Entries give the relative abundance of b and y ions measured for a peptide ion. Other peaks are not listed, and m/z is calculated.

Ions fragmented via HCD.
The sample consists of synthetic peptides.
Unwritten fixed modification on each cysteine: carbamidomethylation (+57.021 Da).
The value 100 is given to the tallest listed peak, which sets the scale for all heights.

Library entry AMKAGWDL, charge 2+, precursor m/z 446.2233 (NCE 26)
  132.102 [70%] [y(1)+]
  203.085 [14%] [b(2)+]
  247.129 [17%] [y(2)+]
  380.676 [9%] [b(7)++]
  561.267 [5%] [y(5)+]
  645.318 [19%] [b(6)+]
  689.362 [100%] [y(6)+]
  760.345 [56%] [b(7)+]
  820.402 [29%] [y(7)+]

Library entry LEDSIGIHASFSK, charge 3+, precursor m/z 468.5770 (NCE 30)
  147.113 [85%] [y(1)+]
  234.145 [31%] [y(2)+]
  243.134 [52%] [b(2)+]
  270.145 [6%] [y(5)++]
  338.674 [25%] [y(6)++]
  358.161 [7%] [b(3)+]
  395.216 [7%] [y(7)++]
  423.727 [56%] [y(8)++]
  480.269 [47%] [y(9)++]
  523.785 [41%] [y(10)++]
  539.282 [45%] [y(5)+]
  581.299 [94%] [y(11)++]
  645.820 [49%] [y(12)++]
  676.341 [75%] [y(6)+]
  789.425 [24%] [y(7)+]
  846.447 [100%] [y(8)+]
  959.531 [16%] [y(9)+]

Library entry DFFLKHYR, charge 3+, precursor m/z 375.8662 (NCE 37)
  175.119 [57%] [y(1)+]
  238.124 [27%] [y(3)++]
  263.103 [2%] [b(2)+]
  302.172 [11%] [y(4)++]
  338.182 [43%] [y(2)+]
  358.714 [7%] [y(5)++]
  432.248 [5%] [y(6)++]
  475.241 [100%] [y(3)+]
  476.240 [21%] [b(7)++]
  603.336 [79%] [y(4)+]
  716.420 [26%] [y(5)+]

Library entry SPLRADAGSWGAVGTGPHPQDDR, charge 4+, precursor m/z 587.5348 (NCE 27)
  175.119 [6%] [y(1)+]
  185.092 [1%] [b(2)+]
  290.146 [20%] [y(2)+]
  315.646 [1%] [y(5)++]
  356.193 [1%] [b(7)++]
  384.175 [2%] [y(6)++]
  384.704 [2%] [b(8)++]
  393.523 [4%] [y(11)+++]
  428.220 [4%] [b(9)++]
  432.702 [4%] [y(7)++]
  454.277 [1%] [b(4)+]
  461.212 [9%] [y(8)++]
  511.736 [15%] [y(9)++]
  521.259 [7%] [b(10)++]
  540.247 [100%] [y(10)++]
  546.254 [1%] [y(16)+++]
  549.770 [18%] [b(11)++]
  573.285 [3%] [b(18)+++]
  585.289 [14%] [b(12)++]
  589.781 [68%] [y(11)++]
  625.300 [33%] [y(12)++]
  630.284 [16%] [y(5)+]
  634.823 [2%] [b(13)++]
  640.341 [6%] [b(6)+]
  648.322 [1%] [b(20)+++]
  653.810 [100%] [y(13)++]
  711.378 [8%] [b(7)+]
  721.682 [4%] [y(21)+++]
  746.850 [11%] [y(14)++]
  768.400 [13%] [b(8)+]
  855.432 [36%] [b(9)+]
  864.396 [3%] [y(7)+]
  921.417 [2%] [y(8)+]
  1041.511 [5%] [b(10)+]
  1079.486 [2%] [y(10)+]
  1098.533 [4%] [b(11)+]
  1169.570 [6%] [b(12)+]